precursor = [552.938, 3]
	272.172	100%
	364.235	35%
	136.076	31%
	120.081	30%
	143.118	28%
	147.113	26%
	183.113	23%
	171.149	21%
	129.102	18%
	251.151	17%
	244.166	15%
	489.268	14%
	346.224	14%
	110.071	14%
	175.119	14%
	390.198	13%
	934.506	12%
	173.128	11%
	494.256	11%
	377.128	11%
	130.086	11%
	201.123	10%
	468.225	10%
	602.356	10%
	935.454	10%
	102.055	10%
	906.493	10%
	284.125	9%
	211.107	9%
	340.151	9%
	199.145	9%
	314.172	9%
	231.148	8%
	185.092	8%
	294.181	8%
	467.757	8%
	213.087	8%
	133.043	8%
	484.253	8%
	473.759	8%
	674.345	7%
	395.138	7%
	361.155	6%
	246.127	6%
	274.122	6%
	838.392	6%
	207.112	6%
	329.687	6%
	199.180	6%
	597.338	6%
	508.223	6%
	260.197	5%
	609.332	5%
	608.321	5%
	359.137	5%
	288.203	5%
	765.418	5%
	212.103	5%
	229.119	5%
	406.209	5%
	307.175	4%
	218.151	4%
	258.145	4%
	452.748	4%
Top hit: HLIPM(ox)NPNDDSLFK
ID confidence: 99%
Not ruled out: none close
Mods: oxidation on M5 | Calculated mass: 1655.7977 Da | Intensity explained: 29% | Backbone bonds with an ion: 9 of 13 | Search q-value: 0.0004 | Protein: Plastin-1 (PLS1, Q14651) | Order not fixed by the main ion series: H1-L2, N8-D9, D10-L12
Assignments: 364.235 is b3 | 120.081 is immonium F | 147.113 is y1 | 129.102 is y1-18 | 251.151 is b2 | 346.224 is b3-18 | 110.071 is immonium H | 130.086 is y1-17 | 468.225 is y8^2 | 935.454 is y8 | 231.148 is b4^2 | 294.181 is y2 | 838.392 is y7 | 609.332 is y5 | 608.321 is b5 | 359.137 is internal-PM(ox)N

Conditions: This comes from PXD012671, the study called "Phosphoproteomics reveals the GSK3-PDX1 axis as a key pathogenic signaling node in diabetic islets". The study covers Homo sapiens and Mus musculus. Recorded for this sample: material: pancreatic islets. Protein digestion was performed with trypsin. Instrument: Q Exactive; fragmentation: HCD.